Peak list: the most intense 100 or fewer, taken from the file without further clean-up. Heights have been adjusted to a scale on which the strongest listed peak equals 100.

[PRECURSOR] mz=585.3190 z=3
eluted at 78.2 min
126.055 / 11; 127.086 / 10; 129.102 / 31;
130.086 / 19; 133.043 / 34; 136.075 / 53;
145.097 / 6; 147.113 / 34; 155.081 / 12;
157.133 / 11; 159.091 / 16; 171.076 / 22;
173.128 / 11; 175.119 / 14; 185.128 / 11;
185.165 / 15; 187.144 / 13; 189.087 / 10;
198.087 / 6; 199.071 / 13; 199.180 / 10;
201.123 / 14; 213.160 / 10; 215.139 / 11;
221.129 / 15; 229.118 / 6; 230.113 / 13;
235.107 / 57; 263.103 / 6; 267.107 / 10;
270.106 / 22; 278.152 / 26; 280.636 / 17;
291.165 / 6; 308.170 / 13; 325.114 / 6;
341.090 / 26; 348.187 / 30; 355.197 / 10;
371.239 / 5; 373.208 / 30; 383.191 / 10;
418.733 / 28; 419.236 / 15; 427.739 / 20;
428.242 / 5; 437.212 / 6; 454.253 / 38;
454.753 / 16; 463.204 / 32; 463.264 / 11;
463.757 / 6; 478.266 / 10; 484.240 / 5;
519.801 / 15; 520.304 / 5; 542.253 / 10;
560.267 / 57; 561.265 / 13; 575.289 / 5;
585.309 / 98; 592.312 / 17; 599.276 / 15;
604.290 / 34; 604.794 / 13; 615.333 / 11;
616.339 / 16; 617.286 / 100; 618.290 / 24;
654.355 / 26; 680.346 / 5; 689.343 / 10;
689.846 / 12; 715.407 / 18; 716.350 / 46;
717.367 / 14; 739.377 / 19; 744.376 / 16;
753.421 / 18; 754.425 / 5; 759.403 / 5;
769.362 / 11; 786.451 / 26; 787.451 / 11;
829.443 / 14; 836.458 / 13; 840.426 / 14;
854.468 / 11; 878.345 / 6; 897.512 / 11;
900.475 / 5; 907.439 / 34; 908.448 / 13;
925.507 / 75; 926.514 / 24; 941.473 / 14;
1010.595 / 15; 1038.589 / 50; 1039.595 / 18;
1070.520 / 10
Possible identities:
1) TLRPGEVTALVGPN(+0.98)GSGK (prob. 99%)
Formula: C75H128N22O26
Precursor mass error: -1.0 ppm
Explained intensity: 53%
Backbone bonds with an ion: 12 of 17
Neutral mass: 1752.935 Da
Labelled peaks:
m/z 147.113: y1
m/z 291.165: y3
m/z 348.187: y4
m/z 560.267: y6
m/z 280.636: y6++
m/z 617.286: y7
m/z 716.350: y8
m/z 829.443: y9
m/z 900.475: y10
m/z 215.139: b2
m/z 371.239: b3
m/z 654.355: b6
m/z 753.421: b7
m/z 854.468: b8
m/z 427.739: b8++
m/z 925.507: b9
m/z 463.264: b9++
m/z 1038.589: b10
m/z 519.801: b10++
m/z 129.102: y1-H2O
m/z 130.086: y1-NH3
m/z 542.253: y6-H2O
m/z 599.276: y7-H2O
m/z 836.458: b8-H2O
m/z 418.733: b8-H2O++
m/z 454.253: b9-H2O++
m/z 187.144: a2
m/z 897.512: a9
m/z 1010.595: a10
m/z 127.086: int PG-CO
m/z 155.081: int PG
m/z 157.133: int AL-CO
m/z 173.128: int VT-CO
m/z 185.128: int AL
m/z 185.165: int LV-CO
m/z 201.123: int VT
m/z 213.160: int LV
m/z 229.118: int EV
m/z 270.106: int GPN(+0.98)
m/z 383.191: int PGEV
m/z 484.240: int PGEVT
m/z 419.236: b8-H2O++ isotope
m/z 428.242: b8++ isotope
m/z 454.753: b9-H2O++ isotope
m/z 520.304: b10++ isotope
m/z 561.265: y6 isotope
m/z 618.290: y7 isotope
m/z 754.425: b7 isotope
m/z 926.514: b9 isotope
m/z 1039.595: b10 isotope
Looks chimeric with: ESC(+57.02)GIHETTFNSIMK, charge 3, m/z 585.27; its peaks: y2 278.152, y4 478.266, y5 592.312, y6 739.377, y7 840.426, y8 941.473, y9 1070.520

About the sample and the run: Sample origin: Homo sapiens. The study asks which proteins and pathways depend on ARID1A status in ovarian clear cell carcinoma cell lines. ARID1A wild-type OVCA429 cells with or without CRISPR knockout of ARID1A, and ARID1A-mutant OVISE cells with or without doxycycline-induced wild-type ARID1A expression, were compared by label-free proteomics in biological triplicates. Recorded for this sample: material: cultured cells; medium: RPMI 1640 with 10% fetal calf serum. How were the ions fragmented? By HCD.